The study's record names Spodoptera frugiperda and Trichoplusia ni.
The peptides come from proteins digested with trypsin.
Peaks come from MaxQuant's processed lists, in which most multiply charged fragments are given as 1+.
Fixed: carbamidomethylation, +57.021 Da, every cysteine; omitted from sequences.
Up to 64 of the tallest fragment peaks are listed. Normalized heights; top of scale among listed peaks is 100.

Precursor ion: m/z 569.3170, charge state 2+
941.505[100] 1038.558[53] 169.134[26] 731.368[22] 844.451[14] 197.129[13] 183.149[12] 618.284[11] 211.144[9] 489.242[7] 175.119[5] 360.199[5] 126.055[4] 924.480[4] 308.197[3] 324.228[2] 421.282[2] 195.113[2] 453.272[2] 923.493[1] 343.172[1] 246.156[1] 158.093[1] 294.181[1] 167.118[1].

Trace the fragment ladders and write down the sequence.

The neutral mass of the precursor (m/z 569.3170, 2+) is 1136.619 Da.

y-ion ladder, read starting at the C-terminus, from H2O plus a proton (19.018):
y1 175.119: +156.101 = R
y2 246.156: +71.037 = A
y3 360.199: +114.043 = N
y4 489.242: +129.043 = E
y5 618.284: +129.042 = E
y6 731.368: +113.084 = L/I
y7 844.451: +113.083 = L/I
y8 941.505: +97.054 = P
y9 1038.558: +97.053 = P
What is left from the last y ion to MH+: 99.07 = V

Take a proton (1.007) as the start and read the b series from the N-terminus:
b2 197.129: +196.122 = tentatively P + V, order unknown
b3 294.181: +97.052 = P

Match: VPPLLEENAR, calculated mass 1136.619 Da. The steps do not tell L from I, so the letters chosen there are not shown by the ladders.

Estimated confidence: secure, 99%
Interpreted peaks: 158.093: y1-NH3+ | 167.118: int PP-CO | 169.134: a2+ | 175.119: y1+ | 183.149: int PL-CO | 195.113: int PP | 197.129: b2+ | 211.144: int PL | 246.156: y2+ | 294.181: b3+ | 308.197: int PPL | 324.228: int PLL | 343.172: y3-NH3+ | 360.199: y3+ | 421.282: int PPLL | 453.272: int PLLE | 489.242: y4+ | 618.284: y5+ | 731.368: y6+ | 844.451: y7+ | 923.493: y8-H2O+ | 924.480: y8-NH3+ | 941.505: y8+ | 1038.558: y9+